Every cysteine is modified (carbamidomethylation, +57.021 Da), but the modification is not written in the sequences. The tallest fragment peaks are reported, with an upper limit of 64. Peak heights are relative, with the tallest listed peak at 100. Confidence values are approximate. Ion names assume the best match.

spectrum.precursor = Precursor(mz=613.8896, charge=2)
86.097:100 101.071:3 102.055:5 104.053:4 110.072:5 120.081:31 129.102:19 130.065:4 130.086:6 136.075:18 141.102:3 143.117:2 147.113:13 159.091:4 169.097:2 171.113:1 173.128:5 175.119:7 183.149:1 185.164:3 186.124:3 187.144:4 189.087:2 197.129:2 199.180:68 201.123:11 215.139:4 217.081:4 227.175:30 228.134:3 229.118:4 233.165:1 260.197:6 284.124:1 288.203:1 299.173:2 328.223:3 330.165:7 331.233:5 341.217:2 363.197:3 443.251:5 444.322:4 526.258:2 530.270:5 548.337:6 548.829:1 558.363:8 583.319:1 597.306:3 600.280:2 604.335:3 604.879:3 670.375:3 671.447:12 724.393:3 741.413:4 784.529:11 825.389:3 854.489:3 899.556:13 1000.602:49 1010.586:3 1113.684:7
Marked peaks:
147.113 → y1 +K
260.197 → y2 +L
331.233 → y3 +A
444.322 → y4 +L
558.363 → y5 +N
671.447 → y6 +L
784.529 → y7 +L
899.556 → y8 +D
1000.602 → y9 +T
1113.684 → y10 +L
227.175 → b2 +IL
328.223 → b3 +T
443.251 → b4 +D
129.102 → y1-H2O
130.086 → y1-NH3
548.337 → y10-H2O 2+
548.829 → y10-NH3 2+
199.180 → a2
604.879 → precursor-H2O 2+
187.144 → internal LT-CO
189.087 → internal TD-CO
197.129 → internal LT-H2O
201.123 → internal DL-CO
215.139 → internal LT
217.081 → internal TD
228.134 → internal LN
229.118 → internal DL
299.173 → internal NLA
330.165 → internal LTD
341.217 → internal LLN
86.097 → Imm-L/I
Rank 1: ILTDLLNLALK
Match probability: 99%
Modifications: none | Intensity explained: 74% | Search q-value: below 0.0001 | Protein match: G domain-containing protein (107980959, A0A7M7J2Y3) | Protein positions: 524-534 | Taxon: Nasonia vitripennis | Observed mass: 1225.765 Da | Order not fixed by the main ion series: none

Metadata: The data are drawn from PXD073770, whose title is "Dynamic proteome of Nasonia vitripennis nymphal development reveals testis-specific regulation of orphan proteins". Species of origin: Nasonia vitripennis. The digestion used trypsin. Mass spectrometer used: Q Exactive HF.